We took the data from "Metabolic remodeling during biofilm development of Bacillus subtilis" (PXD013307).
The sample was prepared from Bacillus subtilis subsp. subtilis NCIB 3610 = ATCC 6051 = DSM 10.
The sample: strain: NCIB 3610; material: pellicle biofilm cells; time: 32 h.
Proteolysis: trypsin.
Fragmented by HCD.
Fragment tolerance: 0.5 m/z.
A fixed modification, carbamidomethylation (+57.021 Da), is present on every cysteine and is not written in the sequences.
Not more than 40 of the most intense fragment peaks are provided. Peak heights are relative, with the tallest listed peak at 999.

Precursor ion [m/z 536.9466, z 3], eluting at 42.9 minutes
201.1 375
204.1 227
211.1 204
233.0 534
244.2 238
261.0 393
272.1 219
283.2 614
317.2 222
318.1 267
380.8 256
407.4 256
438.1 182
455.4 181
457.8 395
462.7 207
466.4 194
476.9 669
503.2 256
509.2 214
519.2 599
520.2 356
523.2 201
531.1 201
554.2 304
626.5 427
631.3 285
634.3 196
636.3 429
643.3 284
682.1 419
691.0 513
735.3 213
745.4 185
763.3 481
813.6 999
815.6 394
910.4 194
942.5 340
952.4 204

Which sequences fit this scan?
EVEDAIHAIQGELGK (high)

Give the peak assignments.
476.9 y9 2+, 691.0 y13 2+, 626.5 y12 2+, 815.6 y8, 201.1 a2, 554.2 b10 2+, 631.3 y6, 503.2 y5, 204.1 y2, 317.2 y3, 952.4 y9, 211.1 b2-H2O, 531.1 p-H2O 3+

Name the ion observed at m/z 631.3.
The ion observed at m/z 631.3 is y6. It represents the last 6 residues (QGELGK), charge 1+.

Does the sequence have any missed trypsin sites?
None.

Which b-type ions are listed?
b10.

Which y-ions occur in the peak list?
y2, y3, y5, y6, y8, y9, y12 and y13.